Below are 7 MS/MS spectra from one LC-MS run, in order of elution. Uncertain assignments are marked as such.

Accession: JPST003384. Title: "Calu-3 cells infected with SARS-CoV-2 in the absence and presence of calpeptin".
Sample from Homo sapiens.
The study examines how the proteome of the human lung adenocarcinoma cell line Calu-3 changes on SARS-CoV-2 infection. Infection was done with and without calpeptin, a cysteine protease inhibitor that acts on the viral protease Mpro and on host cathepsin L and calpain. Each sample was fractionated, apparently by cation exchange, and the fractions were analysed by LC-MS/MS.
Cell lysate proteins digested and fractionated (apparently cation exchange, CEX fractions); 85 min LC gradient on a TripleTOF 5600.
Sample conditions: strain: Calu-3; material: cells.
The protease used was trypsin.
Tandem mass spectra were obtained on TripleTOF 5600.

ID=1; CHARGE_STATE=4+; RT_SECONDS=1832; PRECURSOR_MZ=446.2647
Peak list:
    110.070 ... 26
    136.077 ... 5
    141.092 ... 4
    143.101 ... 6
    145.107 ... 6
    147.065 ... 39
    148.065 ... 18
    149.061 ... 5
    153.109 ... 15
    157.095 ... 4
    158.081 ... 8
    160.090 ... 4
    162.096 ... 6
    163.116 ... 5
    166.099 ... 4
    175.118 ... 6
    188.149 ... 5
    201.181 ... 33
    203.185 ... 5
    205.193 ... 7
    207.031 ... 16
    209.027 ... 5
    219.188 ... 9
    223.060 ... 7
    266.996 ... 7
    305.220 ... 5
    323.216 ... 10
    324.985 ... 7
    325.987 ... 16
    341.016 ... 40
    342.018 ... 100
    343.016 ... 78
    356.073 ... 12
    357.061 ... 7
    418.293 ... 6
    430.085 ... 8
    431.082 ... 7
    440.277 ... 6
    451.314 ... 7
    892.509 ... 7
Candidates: no confident match

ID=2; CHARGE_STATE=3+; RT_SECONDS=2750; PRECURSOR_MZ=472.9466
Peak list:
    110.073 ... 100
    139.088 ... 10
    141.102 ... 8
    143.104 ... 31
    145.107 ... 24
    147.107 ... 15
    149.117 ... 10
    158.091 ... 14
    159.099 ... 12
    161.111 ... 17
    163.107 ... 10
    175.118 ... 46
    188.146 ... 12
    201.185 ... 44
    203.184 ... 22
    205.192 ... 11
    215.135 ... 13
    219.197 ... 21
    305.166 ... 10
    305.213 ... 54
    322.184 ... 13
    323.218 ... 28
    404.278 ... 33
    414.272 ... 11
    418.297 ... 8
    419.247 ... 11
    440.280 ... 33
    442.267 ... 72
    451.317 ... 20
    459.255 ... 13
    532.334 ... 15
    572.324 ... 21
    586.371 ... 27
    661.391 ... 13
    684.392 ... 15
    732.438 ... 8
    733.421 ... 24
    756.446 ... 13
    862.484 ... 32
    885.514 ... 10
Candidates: {"[iTRAQ8plex]-VQEAIIHFR": "95%"}
Error: -0.9 ppm
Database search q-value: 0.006
Peak annotations: 110.073 = imm(H), 158.091 = y1-NH3, 175.118 = y1, 322.184 = y2, 404.278 = b1, 532.334 = b2, 572.324 = y4, 756.446 = y6

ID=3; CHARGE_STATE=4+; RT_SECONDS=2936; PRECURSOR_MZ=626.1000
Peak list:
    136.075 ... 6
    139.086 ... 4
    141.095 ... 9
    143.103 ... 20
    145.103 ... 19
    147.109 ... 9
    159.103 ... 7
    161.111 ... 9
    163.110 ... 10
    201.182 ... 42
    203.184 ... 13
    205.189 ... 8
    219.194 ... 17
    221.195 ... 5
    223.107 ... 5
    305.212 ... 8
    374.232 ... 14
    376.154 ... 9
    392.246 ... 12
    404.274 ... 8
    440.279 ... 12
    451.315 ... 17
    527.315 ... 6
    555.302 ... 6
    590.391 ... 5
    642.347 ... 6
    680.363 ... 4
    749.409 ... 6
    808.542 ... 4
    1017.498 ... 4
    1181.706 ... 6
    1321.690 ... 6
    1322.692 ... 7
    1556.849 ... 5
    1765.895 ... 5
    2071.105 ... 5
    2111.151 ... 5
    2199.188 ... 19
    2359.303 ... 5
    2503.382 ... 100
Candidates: {"[iTRAQ8plex]-SYLTPVRDEEAESLRK[iTRAQ8plex]": "75%", "something else": "25%"}
Peak annotations: 136.075 = imm(Y), 305.212 = cleaved tag, 392.246 = b1, 404.274 = y4++, 451.315 = y1, 527.315 = a2, 555.302 = b2, 590.391 = y2-NH3

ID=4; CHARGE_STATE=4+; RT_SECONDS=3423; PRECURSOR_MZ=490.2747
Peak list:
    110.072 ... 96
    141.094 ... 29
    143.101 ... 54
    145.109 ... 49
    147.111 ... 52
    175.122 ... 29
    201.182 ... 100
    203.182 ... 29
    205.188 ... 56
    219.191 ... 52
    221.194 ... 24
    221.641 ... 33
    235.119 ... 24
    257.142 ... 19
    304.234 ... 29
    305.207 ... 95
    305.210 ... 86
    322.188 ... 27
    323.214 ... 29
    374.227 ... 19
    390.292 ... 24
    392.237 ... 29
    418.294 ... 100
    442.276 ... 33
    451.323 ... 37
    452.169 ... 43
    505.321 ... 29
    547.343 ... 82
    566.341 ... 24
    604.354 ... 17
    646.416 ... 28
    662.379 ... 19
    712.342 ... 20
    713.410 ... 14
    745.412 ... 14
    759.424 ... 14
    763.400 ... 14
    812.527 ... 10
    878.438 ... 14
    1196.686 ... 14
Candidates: {"[iTRAQ8plex]-IEDTVFHVFDK[iTRAQ8plex]": "85%", "something else": "15%"}
Error: -3.7 ppm
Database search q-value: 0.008
Peak annotations: 110.072 = imm(H), 305.210 = cleaved tag, 418.294 = b1, 451.323 = y1, 547.343 = b2, 566.341 = y2, 662.379 = b3, 713.410 = y3, 745.412 = b4-H2O, 763.400 = b4

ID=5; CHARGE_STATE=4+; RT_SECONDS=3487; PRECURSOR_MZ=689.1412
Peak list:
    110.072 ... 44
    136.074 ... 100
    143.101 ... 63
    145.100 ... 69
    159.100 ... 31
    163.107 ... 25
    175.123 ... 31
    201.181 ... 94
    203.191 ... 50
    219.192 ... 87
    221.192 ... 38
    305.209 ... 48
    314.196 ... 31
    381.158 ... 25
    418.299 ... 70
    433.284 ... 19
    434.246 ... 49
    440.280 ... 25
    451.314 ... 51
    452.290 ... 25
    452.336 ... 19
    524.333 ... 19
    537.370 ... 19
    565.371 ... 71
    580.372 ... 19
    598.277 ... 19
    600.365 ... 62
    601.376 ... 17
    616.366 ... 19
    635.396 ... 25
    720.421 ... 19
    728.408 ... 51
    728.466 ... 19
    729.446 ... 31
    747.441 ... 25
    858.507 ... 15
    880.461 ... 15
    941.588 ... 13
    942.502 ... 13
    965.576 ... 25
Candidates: no peptide assigned

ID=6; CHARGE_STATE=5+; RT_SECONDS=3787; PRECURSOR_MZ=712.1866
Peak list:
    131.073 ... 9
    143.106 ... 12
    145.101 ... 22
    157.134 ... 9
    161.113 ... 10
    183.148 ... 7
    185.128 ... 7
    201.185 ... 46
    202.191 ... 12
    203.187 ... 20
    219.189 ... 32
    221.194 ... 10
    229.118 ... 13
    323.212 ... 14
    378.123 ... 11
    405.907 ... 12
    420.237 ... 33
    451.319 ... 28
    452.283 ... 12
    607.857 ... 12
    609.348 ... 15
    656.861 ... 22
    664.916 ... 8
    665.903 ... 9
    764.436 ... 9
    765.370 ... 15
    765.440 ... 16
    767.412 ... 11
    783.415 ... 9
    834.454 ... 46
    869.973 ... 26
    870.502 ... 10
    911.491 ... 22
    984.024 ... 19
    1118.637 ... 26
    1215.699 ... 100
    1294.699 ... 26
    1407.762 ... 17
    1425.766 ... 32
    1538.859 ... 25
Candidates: not identified

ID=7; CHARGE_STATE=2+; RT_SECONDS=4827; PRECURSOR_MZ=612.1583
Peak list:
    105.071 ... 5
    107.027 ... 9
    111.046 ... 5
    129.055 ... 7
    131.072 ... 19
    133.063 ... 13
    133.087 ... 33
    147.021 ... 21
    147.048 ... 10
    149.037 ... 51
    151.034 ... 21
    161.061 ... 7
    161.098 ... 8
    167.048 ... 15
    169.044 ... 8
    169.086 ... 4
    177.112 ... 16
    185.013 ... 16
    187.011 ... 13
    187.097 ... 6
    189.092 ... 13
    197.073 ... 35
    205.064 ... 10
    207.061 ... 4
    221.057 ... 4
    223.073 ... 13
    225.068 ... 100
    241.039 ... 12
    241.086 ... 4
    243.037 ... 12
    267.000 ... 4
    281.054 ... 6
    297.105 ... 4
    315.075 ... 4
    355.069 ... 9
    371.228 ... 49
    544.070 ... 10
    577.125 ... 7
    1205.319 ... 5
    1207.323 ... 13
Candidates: unidentified